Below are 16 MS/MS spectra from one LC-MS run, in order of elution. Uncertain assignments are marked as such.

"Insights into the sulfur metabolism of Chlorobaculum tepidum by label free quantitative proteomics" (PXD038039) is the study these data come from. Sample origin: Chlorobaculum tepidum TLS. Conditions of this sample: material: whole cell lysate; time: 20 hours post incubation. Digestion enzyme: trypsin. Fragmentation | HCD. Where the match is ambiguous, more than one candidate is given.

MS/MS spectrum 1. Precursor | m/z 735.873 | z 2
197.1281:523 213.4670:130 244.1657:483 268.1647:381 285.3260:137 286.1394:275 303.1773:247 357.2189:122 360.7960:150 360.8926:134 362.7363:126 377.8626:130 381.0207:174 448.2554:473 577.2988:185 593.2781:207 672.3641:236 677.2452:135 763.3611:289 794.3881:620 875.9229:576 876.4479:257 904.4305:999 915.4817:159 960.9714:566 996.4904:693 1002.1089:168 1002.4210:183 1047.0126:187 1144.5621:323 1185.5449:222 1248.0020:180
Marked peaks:
  996.4904 y9-17
  448.2554 y4
  268.1647 b3-18
  763.3611 y7
  876.4479 y8
  1185.5449 y11
  593.2781 y11^2
  577.2988 y5
Top candidate: VSVN[Deamidated]GHIADEPGFK
Conf.: 65%
Competing matches: VSVNGHIADEPGFK via the M+1 peak, probability 20%
The 1 Da shift has two readings: isotope or deamidation.
Species: Chlorobaculum tepidum

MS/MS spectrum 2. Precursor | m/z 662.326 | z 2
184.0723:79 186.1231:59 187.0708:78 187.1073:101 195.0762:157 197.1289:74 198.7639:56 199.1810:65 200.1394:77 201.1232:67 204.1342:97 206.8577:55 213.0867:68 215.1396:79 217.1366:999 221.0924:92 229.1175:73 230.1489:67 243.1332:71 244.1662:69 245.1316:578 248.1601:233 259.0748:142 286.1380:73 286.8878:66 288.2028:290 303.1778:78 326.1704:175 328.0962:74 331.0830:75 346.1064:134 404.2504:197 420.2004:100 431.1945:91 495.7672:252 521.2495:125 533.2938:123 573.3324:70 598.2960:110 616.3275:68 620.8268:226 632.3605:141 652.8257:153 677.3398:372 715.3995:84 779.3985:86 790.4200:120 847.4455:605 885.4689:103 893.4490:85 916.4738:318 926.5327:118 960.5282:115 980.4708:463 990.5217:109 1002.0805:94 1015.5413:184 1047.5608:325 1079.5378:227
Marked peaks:
  847.4455 y9
  677.3398 y7
  1047.5608 y11
  259.0748 b2-18
  346.1064 b3-18
  521.2495 y5
  790.4200 y8
  960.5282 y10
  420.2004 y4
  213.0867 b2-64
Top candidate: Q[Deamidated]M[Oxidation]SIGLGVTGMGR
Conf.: 75%
Competing matches: QM[Oxidation]SIGLGVTGMGR via the M+1 peak, probability 15%
The 1 Da shift has two readings: isotope or deamidation.
Species: Chlorobaculum tepidum

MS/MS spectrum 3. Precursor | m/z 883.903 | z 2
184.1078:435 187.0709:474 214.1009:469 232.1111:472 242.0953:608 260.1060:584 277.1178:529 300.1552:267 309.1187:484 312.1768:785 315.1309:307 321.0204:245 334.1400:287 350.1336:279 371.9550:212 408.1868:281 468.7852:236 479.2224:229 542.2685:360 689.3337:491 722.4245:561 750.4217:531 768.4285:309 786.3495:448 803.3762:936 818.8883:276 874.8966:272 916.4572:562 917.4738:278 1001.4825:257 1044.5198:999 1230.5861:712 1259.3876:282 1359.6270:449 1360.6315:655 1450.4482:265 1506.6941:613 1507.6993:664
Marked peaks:
  1044.5198 y8
  803.3762 y6
  312.1768 y2
  1230.5861 y10
  1507.6993 y12 M+1
  1360.6315 y11 M+1
  1506.6941 y12
  242.0953 b2-18
  260.1060 b2
  916.4572 y7
  277.1178 internal-FE
  689.3337 y5
  187.0709 internal-EG
  232.1111 a2
  1359.6270 y11
  786.3495 y6-17
  542.2685 y4
  315.1309 internal-GEQ
  334.1400 internal-FEG
Top candidate: QMFEGEQINFTEHR via the M+1 peak
Conf.: 99%
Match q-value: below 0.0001
Species: Chlorobaculum tepidum

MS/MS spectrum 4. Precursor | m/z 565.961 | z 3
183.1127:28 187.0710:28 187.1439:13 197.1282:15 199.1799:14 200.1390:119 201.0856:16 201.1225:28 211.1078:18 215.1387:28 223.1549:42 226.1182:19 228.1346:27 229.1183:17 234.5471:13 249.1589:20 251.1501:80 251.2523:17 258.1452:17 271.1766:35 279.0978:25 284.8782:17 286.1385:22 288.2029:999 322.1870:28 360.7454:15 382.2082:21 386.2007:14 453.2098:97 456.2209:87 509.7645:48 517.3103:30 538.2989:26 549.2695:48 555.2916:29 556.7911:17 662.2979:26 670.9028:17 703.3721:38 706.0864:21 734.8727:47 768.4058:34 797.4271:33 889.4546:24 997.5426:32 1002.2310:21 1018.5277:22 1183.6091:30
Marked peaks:
  200.1390 a2
  456.2209 y4
  734.8727 y14^2
  797.4271 y7
  997.5426 y9
  1183.6091 y11
  555.2916 y5
  228.1346 b2
  211.1078 b2-17
  556.7911 y10^2
Top candidate: NLDAVADSLNKVPD[Dehydrated]SR
Conf.: 25%
Competing matches: NLDAVADSLNKVPDS[Dehydrated]R, probability 15%
Too few site-determining ions to place the modification firmly.

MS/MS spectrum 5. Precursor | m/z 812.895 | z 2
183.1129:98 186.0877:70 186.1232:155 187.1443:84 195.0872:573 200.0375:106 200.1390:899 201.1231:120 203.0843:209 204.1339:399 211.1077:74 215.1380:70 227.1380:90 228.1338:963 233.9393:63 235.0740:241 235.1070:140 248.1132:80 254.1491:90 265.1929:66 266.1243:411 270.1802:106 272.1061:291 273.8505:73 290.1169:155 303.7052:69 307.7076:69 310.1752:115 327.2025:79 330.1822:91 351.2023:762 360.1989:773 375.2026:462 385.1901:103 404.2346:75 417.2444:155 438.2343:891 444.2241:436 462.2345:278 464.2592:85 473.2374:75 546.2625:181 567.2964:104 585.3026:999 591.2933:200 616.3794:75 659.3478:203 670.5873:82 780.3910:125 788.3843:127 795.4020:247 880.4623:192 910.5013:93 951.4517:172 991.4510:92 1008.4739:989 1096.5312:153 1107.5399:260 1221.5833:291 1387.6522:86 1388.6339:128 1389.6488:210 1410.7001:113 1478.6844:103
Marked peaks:
  1008.4739 y9
  360.1989 y3
  272.1061 b3-18
  1221.5833 y11
  1107.5399 y10
  203.0843 b2
  659.3478 y6
  546.2625 y5
  951.4517 y8
  290.1169 b3
  788.3843 y7
  385.1901 b4-18
  991.4510 y9-17
  327.2025 internal-LNV
Top candidate: MASLNVGYEIADGQR via the M+1 peak
Conf.: 99%
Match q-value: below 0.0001
Species: Chlorobaculum tepidum

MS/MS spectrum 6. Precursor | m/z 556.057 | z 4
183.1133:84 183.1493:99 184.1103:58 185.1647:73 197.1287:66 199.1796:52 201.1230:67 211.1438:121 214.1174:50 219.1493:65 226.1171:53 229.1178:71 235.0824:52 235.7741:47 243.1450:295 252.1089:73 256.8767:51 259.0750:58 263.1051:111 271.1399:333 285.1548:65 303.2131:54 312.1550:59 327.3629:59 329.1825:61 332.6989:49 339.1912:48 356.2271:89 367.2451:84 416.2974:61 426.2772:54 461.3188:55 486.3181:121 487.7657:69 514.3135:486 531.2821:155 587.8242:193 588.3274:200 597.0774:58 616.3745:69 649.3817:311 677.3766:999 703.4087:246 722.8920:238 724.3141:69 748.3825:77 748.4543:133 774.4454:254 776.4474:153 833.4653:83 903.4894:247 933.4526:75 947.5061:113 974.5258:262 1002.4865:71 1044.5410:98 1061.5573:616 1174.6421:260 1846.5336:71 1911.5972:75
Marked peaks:
  677.3766 b5
  1061.5573 y10
  514.3135 b4
  271.1399 internal-VGGG
  649.3817 a5
  974.5258 y9
  1174.6421 y11
  774.4454 y7
  903.4894 y8
  703.4087 y6
  722.8920 y15^2
  588.3274 y11^2 M+1
  587.8242 y11^2
  531.2821 y10^2
  776.4474 b6
  748.4543 a6
  211.1438 internal-PL
  486.3181 a4
  947.5061 b9
  183.1493 internal-PL-28
  183.1133 internal-IS-18
  367.2451 b3
  833.4653 b7
  616.3745 y5
  487.7657 y9^2
  201.1230 internal-IS
  416.2974 y3
  303.2131 y2
  214.1174 internal-VGG
  339.1912 b5^2
Top candidate: RPLFYVGGGVISAEASAELRK via the M+1 peak
Conf.: 99%
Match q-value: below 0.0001
Species: Chlorobaculum tepidum

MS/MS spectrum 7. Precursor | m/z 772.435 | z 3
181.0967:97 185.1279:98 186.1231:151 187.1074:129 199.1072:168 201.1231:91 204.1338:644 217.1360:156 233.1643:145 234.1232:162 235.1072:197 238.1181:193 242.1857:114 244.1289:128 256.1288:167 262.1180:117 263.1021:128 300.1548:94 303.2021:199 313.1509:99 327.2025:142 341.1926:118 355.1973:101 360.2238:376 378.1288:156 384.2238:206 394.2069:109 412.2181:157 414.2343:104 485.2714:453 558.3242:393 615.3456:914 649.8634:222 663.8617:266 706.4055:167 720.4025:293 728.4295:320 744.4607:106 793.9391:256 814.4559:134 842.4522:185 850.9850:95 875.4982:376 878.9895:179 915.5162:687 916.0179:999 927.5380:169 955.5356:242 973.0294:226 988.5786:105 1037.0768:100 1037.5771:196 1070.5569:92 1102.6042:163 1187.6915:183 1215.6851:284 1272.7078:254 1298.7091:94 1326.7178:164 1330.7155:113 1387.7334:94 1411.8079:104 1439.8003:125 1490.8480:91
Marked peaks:
  916.0179 y18^2 M+1
  615.3456 y7
  915.5162 y18^2
  204.1338 y2
  485.2714 b5
  558.3242 y6
  360.2238 y4
  875.4982 y9
  728.4295 y8
  720.4025 b14^2
  663.8617 b13^2
  793.9391 b15^2
  973.0294 y19^2
  303.2021 y3
  235.1072 internal-SF
  1037.5771 y20^2 M+1
  238.1181 internal-GPT-18
  878.9895 b17^2
  199.1072 internal-PT
  256.1288 internal-GPT
  1326.7178 b13
  412.2181 internal-PTGVG
  186.1231 y2-18
  187.1074 y2-17
  244.1289 internal-KD
  1439.8003 b14
  341.1926 internal-PSR
  242.1857 internal-LK
  988.5786 y10
  414.2343 internal-GLKD
  1411.8079 a14
  355.1973 internal-PIGS
  1037.0768 y20^2
  313.1509 internal-GPTG
  181.0967 internal-PT-18
Top candidate: AGLKDPSRPIGSFIFLGPTGVGK via the M+1 peak
Conf.: 99%
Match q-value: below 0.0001
Species: Chlorobaculum tepidum

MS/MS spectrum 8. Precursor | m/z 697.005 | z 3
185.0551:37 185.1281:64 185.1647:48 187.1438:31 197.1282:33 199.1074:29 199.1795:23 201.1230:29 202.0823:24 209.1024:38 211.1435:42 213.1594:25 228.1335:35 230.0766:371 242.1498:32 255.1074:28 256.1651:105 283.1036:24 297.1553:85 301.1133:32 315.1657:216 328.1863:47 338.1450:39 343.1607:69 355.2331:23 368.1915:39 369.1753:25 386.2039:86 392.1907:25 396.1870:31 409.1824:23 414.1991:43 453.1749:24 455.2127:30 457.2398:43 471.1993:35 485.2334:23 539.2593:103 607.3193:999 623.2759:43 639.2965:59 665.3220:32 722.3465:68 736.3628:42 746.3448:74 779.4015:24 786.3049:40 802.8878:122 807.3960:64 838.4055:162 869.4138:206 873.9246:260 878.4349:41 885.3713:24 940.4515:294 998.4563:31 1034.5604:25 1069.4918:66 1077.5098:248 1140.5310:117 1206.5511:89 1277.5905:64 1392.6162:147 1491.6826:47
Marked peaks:
  607.3193 y5
  230.0766 b3
  940.4515 y8
  873.9246 y16^2
  1077.5098 y9
  315.1657 a4
  869.4138 y7
  838.4055 y15^2
  1392.6162 y12
  802.8878 y14^2
  256.1651 internal-IAA
  539.2593 y9^2
  1206.5511 y10
  386.2039 a5
  746.3448 y13^2
  343.1607 b4
  722.3465 y6
  185.1281 internal-IA
  1277.5905 y11
  639.2965 y11^2
  185.1647 internal-LV-28
  328.1863 internal-LVD
  1491.6826 y13
  457.2398 a6
  414.1991 b5
  338.1450 internal-AEH
  209.1024 internal-HA
  228.1335 internal-GGI
  471.1993 internal-HAFD
  242.1498 internal-GIA
  396.1870 b5-18
  199.1074 internal-PT
  213.1594 internal-LV
  392.1907 y3-17
  453.1749 internal-DAEH
  202.0823 a3
  355.2331 internal-AALV
  485.2334 b6
  409.1824 internal-AEHA
Top candidate: N[Deamidated]GGIAALVDAEHAFDPTYAR
Conf.: 98%
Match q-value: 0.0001
Species: Chlorobaculum tepidum

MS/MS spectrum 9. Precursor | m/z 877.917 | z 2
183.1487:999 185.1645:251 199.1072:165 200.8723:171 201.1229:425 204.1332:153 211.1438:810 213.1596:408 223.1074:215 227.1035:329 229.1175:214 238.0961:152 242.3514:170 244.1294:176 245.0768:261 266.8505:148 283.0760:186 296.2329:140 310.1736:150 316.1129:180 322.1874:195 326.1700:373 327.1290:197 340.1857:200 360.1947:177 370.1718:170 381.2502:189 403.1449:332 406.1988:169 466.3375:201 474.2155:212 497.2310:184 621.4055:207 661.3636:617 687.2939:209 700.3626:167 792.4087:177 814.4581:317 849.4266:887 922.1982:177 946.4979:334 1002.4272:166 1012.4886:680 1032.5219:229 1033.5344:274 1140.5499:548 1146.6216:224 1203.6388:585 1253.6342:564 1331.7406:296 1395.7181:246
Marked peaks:
  849.4266 y7
  1012.4886 y8
  661.3636 y5
  1253.6342 y10
  1140.5499 y9
  403.1449 b4
  340.1857 internal-PEL
  322.1874 y2
  316.1129 internal-AED
  792.4087 y6
Top candidate: SAEDVLQYGMPELFR
Conf.: 90%
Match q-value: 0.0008
Species: Chlorobaculum tepidum

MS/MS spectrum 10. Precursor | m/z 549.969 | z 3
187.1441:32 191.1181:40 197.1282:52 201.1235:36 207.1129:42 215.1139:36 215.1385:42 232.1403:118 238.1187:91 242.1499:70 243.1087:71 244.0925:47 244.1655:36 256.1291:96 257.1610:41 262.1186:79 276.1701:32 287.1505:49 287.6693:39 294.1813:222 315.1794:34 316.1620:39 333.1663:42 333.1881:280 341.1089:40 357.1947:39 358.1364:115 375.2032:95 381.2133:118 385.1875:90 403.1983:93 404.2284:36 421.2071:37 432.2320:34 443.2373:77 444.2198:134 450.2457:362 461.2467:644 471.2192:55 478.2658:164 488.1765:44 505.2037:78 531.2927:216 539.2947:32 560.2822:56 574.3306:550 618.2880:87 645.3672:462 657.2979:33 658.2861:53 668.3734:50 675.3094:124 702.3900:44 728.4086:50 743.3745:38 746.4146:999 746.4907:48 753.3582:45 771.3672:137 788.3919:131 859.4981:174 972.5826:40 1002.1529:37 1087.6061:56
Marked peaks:
  746.4146 y7
  461.2467 y4
  574.3306 y5
  645.3672 y6
  333.1881 y3
  859.4981 y8
  771.3672 b7-17
  444.2198 y4-17
  788.3919 b7
  675.3094 b6
  232.1403 y2
  358.1364 internal-NQD
  375.2032 internal-LFN
  262.1186 internal-FN
  505.2037 internal-FNQD
  443.2373 y4-18
  243.1087 internal-NQ
  242.1499 internal-LQ
  560.2822 b5
  1087.6061 y10
  471.2192 internal-NQDL
  658.2861 b6-17
  197.1282 internal-IT-18
  728.4086 y7-18
  244.0925 internal-QD
  215.1385 internal-IT
  972.5826 y9
  316.1620 y3-17
  287.6693 y5^2
  215.1139 y2-17
  315.1794 y3-18
  657.2979 b6-18
  187.1441 internal-IT-28
Top candidate: GLFNQDLITALQTGR via the M+1 peak
Conf.: 99%
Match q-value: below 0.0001
Species: Chlorobaculum tepidum

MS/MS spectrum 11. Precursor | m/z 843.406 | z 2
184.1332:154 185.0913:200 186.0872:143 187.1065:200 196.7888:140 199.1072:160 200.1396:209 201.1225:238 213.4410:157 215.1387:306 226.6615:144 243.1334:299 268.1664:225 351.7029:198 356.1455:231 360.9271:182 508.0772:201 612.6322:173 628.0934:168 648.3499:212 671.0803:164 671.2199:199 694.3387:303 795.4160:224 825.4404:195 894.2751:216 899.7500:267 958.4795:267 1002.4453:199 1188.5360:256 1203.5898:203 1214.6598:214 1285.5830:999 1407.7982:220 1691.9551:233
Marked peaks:
  1285.5830 y10
  215.1387 b2
  958.4795 y7
  1188.5360 y9
  795.4160 y6
  648.3499 y5
Top candidate: LTWPDDYFAISW[Oxidation]R
Conf.: 35%

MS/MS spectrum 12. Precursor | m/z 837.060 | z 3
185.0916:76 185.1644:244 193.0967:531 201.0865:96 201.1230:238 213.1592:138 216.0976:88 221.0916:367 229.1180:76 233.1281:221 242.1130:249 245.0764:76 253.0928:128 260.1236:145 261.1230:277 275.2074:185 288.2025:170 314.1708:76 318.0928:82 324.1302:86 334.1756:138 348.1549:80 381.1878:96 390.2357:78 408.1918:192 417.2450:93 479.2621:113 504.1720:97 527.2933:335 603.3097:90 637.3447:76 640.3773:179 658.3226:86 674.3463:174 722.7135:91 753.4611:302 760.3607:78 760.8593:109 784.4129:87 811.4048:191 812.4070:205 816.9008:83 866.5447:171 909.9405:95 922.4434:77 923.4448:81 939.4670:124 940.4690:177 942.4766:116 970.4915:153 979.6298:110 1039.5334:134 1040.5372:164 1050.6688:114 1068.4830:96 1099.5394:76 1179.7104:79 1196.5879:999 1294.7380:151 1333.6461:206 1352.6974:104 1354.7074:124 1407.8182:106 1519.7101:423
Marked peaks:
  1196.5879 y8
  1519.7101 y11
  242.1130 b3-18
  1333.6461 y9
  288.2025 y2
  970.4915 y6
  260.1236 b3
  760.8593 y11^2 M+1
  504.1720 internal-DSDW
  1068.4830 y16^2
  909.9405 y13^2
  784.4129 y5
  658.3226 y9-18^2
  324.1302 internal-GEH
  816.9008 y12^2
  318.0928 internal-DSD
  760.3607 y11^2
  1099.5394 y7
  637.3447 y4
Top candidate: TASIDSDWIGEHPEWFYWLR via the M+1 peak
Conf.: 99%
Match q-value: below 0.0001
Species: Chlorobaculum tepidum

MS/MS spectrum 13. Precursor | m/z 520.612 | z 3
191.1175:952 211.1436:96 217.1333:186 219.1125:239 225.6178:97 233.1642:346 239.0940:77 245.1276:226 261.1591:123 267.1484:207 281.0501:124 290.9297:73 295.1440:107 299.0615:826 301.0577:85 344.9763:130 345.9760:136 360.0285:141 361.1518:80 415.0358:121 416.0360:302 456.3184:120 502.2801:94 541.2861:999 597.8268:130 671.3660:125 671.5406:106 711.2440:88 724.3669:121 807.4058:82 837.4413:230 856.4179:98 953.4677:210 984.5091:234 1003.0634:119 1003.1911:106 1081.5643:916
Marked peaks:
  541.2861 y9^2
  191.1175 a2
  1081.5643 y9
  233.1642 internal-FL-28
  219.1125 b2
  984.5091 y8
  837.4413 y7
  245.1276 internal-PF
  267.1484 internal-FF-28
  217.1333 internal-PF-28
  597.8268 y10^2
  671.3660 y11^2
  261.1591 internal-FL
  724.3669 y6
  295.1440 internal-FF
  211.1436 internal-LP
Top candidate: AFFLPFIQDALQK with a sodium ion in place of a proton (+21.982 Da) (unlocalised)
Conf.: 90%
Species: Chlorobaculum tepidum

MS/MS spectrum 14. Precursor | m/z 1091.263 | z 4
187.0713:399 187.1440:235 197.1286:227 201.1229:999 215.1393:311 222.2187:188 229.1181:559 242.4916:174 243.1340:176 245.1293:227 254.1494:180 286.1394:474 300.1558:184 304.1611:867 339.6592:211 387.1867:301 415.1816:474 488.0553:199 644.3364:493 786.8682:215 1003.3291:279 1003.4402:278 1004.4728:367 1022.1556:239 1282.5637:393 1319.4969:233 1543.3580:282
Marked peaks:
  201.1229 a2
  304.1611 y2
  229.1181 b2
  644.3364 y5
  286.1394 b3
  415.1816 b4
  187.0713 internal-GE
  1282.5637 y10
  1004.4728 y8
  215.1393 internal-IT
  387.1867 a4
  187.1440 internal-IT-28
  197.1286 internal-IT-18
  300.1558 internal-LGE
  243.1340 internal-EI
Top candidate: DLGEITIEEIDKWFDTGLEHEGWNLHYDSWSPKDER via the M+2 peak
Conf.: 55%

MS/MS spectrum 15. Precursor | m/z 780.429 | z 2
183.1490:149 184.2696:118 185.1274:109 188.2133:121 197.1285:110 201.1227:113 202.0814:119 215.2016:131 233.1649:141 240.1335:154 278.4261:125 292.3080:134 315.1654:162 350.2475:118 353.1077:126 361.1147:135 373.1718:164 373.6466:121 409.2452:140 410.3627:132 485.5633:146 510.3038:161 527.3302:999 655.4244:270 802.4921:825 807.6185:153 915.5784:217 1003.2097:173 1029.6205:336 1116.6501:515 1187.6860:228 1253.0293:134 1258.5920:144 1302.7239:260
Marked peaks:
  527.3302 y5
  802.4921 y7
  1116.6501 y10
  1029.6205 y9
  655.4244 y6
  1302.7239 y12
  1187.6860 y11
  915.5784 y8
  373.1718 b4
  315.1654 internal-SNI
  510.3038 y5-17
  240.1335 b3-18
  202.0814 internal-SN
  201.1227 internal-SL
  185.1274 internal-AL
Top candidate: GSLDASNIFKPALAR
Conf.: 99%
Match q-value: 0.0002
Species: Chlorobaculum tepidum

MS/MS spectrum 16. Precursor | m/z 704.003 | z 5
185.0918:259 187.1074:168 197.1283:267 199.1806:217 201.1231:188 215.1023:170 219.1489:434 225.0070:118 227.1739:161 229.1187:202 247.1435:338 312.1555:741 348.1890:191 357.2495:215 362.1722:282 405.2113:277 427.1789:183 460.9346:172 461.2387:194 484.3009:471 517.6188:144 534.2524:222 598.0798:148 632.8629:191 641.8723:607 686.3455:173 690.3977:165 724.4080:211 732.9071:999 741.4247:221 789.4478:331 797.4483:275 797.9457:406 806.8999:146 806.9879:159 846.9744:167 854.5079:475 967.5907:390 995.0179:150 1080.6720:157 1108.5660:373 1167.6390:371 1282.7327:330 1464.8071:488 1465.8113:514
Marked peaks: no assignments
Top candidate: no confident match